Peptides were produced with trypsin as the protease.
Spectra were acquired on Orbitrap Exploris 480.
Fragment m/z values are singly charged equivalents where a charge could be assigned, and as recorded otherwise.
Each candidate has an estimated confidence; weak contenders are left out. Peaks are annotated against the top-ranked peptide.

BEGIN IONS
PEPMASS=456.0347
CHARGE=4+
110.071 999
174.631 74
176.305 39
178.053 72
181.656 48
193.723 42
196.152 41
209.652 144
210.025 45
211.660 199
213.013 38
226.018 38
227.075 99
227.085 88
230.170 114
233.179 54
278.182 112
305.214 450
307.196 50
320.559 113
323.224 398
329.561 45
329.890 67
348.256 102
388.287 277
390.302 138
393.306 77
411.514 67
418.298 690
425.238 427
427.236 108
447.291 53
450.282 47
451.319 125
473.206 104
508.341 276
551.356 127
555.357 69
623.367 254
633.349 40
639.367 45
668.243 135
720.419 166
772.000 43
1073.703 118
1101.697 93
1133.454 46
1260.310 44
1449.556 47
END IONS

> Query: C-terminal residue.
K (lysine).

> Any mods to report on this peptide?
Yes, the following: a TMTpro tag on the N-terminus, a TMTpro tag on K3 and a TMTpro tag on K8.

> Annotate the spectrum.
- H immonium, 110.07
- b2^2, 278.18
- whole tag, 305.21
- b3^3, 329.89
- a1, 390.30
- b1, 418.30
- y1, 451.32
- y2, 508.34
- b4^2, 551.36
- b2, 555.36
- y3, 623.37
- y4, 720.42
- a4, 1073.70
- b4, 1101.70

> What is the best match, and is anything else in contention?
[TMTpro]-IHK[TMTpro]NPDGK[TMTpro] 99%

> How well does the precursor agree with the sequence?
Calculated m/z: 456.0345; error: +0.4 ppm.

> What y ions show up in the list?
y1, y2, y3 and y4.

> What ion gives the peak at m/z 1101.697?
m/z 1101.697 is due to b4, that is, the first 4 residues (IHKN), charge 1+.

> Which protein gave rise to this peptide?
Bifunctional glutamate/proline--tRNA ligase (Eprs1, A0A8I6GJ92), residues 586 to 593 (not unique: other genes encoding it, 1).